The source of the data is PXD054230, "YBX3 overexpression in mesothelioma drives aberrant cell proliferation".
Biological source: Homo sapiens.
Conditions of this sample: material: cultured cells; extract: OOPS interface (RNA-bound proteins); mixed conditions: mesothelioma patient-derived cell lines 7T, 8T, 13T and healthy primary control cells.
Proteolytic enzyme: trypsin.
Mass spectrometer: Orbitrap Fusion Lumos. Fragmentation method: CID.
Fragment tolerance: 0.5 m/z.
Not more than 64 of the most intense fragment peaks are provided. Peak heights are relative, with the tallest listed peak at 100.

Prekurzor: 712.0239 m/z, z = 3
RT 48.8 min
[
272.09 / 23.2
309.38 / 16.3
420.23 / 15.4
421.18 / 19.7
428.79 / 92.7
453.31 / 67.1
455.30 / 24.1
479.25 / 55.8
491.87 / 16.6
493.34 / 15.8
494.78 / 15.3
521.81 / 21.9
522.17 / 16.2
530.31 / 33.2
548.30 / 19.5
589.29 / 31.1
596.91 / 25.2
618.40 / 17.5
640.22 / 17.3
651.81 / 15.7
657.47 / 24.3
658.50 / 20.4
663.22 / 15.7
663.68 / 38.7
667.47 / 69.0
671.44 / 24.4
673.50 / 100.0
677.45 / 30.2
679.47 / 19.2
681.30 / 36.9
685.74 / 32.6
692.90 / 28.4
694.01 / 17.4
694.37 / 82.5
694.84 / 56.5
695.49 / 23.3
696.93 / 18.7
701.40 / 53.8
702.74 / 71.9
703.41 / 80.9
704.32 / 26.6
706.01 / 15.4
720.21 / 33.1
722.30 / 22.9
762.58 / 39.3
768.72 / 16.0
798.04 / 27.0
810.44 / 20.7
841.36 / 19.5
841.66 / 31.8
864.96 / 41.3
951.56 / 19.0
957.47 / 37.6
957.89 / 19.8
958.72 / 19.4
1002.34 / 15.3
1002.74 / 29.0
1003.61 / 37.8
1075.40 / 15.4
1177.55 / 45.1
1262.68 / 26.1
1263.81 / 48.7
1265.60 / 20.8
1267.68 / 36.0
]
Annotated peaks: 272.09 -> y(2) +PR; 453.31 -> y(3) +T[+79.9663]; 810.44 -> y(7); 1177.55 -> y(11); 589.29 -> y(11)++; 640.22 -> y(12)++ +T; 957.47 -> b(8); 663.22 -> b(12)++; 762.58 -> b(14)++ +QA; 798.04 -> b(15)++ +A; 841.66 -> b(16)++ +S; 522.17 -> y(4)-H2O; 491.87 -> y(10)-H3PO4++; 618.40 -> b(11)-H2O++; 679.47 -> parent-H3PO4+++
Likeliest peptide: [+304.2071]-SPAGPAATPAQAQAAST[+79.9663]PR, probability 60% or [+304.2071]-SPAGPAATPAQAQAAS[+79.9663]TPR, probability 20%
The site of the modification is ambiguous.
Precursor neutral mass: 2133.050 Da